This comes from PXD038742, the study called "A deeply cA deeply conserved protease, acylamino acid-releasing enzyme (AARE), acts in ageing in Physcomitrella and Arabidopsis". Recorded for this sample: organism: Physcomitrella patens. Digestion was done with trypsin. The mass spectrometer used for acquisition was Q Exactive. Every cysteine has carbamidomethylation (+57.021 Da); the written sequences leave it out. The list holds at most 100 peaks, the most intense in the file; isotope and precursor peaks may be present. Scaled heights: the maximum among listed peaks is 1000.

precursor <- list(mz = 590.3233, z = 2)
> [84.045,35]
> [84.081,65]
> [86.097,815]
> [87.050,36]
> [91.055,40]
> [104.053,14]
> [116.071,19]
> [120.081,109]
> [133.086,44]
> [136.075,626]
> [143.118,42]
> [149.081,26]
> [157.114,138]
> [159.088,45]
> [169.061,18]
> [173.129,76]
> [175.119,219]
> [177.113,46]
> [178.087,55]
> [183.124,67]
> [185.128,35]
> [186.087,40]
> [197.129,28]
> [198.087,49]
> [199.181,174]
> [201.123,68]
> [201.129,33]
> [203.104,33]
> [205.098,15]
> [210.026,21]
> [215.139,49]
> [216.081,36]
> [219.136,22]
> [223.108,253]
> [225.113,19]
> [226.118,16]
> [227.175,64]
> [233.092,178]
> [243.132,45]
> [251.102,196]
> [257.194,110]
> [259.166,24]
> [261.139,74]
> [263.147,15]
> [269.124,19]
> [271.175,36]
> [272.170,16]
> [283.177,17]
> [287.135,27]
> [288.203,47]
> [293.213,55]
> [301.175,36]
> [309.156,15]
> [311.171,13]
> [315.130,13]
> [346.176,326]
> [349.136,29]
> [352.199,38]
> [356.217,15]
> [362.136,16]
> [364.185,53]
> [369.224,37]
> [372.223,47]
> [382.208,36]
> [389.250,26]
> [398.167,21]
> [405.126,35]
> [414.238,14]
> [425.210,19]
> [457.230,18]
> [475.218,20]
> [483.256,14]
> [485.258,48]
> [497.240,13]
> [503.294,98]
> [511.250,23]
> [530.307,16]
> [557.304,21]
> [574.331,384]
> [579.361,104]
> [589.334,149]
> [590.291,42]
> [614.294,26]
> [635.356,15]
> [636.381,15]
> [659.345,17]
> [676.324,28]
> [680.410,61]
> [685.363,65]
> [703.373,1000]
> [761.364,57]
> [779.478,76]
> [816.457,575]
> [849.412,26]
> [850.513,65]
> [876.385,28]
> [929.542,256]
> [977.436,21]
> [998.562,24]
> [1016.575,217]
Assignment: YSLIEANTIR
Estimated probability: 99%
Precursor mass error: +2.1 ppm
Matched intensity: 71%
Bond coverage: 9 of 9
Precursor neutral mass: 1178.632 Da
Ion assignments: 84.045 immonium E-H2O | 86.097 immonium L/I | 136.075 immonium Y | 173.129 int SL-CO | 175.119 y1 | 186.087 int AN | 197.129 int TI-H2O | 199.181 int LI-CO | 201.123 int SL | 215.139 int TI | 223.108 a2 | 227.175 int LI | 233.092 b2-H2O | 243.132 int IE | 251.102 b2 | 269.124 int ANT-H2O | 271.175 y2-NH3 | 287.135 int ANT | 288.203 y2 | 315.130 int EAN | 346.176 b3-H2O | 356.217 int LIE | 364.185 b3 | 372.223 y3-NH3 | 389.250 y3 | 503.294 y4 | 557.304 y5-NH3 | 574.331 y5 | 659.345 b6-H2O | 685.363 y6-H2O | 703.373 y6 | 816.457 y7 | 929.542 y8 | 998.562 y9-H2O | 1016.575 y9